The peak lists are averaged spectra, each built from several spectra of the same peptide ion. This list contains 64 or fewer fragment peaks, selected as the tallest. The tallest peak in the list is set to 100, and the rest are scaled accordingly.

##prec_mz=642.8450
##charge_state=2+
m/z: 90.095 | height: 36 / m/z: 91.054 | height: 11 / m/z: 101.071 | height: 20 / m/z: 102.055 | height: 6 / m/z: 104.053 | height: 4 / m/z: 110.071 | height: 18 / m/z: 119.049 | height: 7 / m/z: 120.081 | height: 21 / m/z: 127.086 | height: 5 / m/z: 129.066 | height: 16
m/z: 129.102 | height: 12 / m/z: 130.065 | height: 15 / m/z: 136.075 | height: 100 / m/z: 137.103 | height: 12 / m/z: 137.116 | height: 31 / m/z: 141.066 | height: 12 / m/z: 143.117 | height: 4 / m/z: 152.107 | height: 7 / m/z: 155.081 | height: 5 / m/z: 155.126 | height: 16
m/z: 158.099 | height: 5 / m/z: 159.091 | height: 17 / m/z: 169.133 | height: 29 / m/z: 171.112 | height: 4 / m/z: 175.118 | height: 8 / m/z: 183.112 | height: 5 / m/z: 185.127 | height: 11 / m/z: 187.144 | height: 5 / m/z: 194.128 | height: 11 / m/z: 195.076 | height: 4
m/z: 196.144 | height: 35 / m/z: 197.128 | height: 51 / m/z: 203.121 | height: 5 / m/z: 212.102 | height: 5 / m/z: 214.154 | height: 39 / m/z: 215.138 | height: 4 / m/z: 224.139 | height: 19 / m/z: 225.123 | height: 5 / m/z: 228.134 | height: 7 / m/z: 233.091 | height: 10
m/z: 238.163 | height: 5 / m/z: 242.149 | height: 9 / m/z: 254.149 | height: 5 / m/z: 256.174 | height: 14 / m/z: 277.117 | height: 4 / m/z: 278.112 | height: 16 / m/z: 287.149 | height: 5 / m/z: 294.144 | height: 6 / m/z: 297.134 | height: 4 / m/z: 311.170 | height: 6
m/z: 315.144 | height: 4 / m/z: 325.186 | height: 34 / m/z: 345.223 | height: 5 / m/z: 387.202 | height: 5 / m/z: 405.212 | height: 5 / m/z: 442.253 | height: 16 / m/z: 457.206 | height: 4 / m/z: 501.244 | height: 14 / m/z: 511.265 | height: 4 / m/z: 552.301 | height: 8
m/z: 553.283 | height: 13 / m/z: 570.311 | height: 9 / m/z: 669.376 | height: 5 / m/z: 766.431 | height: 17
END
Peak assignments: {"y1": 155.126, "y2": 256.174, "y3": 442.253, "y4": 570.311, "y5": 669.376, "y6": 766.431, "b2": 242.149, "b3": 405.212, "y1-H2O": 137.116, "y2-H2O": 238.163, "y4-H2O": 552.301, "y4-NH3": 553.283, "b2-H2O": 224.139, "b2-NH3": 225.123, "b3-H2O": 387.202, "b4-H2O": 501.244, "a1": 101.071, "a2": 214.154, "NPV internal": 311.170, "PVQ internal": 325.186, "PVQW internal": 511.265, "imm. Y": 136.075, "imm. W": 159.091}
Peptide: QLYNPVQWTK[Label:13C(6)15N(2)]
Reliability: 99%
Not ruled out: -
Modified residues: a heavy SILAC label on K10 | Protein: Malonyl CoA-acyl carrier protein transacylase (fabD, P0AAI9) | Species: Escherichia coli

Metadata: organism=Escherichia coli. Fragmented by HCD.